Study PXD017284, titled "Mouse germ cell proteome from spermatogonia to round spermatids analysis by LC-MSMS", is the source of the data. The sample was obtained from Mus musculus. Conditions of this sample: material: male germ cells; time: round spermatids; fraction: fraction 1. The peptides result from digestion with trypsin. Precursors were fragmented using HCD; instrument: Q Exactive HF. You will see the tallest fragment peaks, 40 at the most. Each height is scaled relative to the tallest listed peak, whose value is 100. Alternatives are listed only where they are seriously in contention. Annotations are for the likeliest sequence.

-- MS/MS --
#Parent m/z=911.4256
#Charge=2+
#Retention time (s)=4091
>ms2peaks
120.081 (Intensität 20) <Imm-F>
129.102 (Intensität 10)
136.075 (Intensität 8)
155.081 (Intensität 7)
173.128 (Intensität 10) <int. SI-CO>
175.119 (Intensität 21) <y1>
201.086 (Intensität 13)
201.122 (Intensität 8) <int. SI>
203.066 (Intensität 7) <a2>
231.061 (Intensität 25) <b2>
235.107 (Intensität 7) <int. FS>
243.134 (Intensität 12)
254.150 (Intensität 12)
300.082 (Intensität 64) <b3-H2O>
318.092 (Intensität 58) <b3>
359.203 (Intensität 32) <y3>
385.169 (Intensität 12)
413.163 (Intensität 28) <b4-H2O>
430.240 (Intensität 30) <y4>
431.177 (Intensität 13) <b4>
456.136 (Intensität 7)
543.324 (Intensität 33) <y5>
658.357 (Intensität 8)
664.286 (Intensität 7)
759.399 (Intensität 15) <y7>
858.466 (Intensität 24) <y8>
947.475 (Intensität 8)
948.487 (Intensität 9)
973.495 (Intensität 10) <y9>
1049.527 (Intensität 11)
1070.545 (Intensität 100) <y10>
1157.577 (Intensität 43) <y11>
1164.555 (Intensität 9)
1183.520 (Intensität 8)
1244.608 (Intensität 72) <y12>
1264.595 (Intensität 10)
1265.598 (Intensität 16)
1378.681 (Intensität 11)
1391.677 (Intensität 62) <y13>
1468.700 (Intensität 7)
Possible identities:
1) DDSIFSSPDVTDIAPSR	99%
Elemental formula: C77H120N20O31 | Monoisotopic mass: 1820.8428 Da | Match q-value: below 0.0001 | Protein: DNA repair protein XRCC4 (Xrcc4, Q924T3) | Species: Mus musculus | Measured neutral mass: 1820.837 Da | Residues the ladder does not order: T11-D12, P15-S16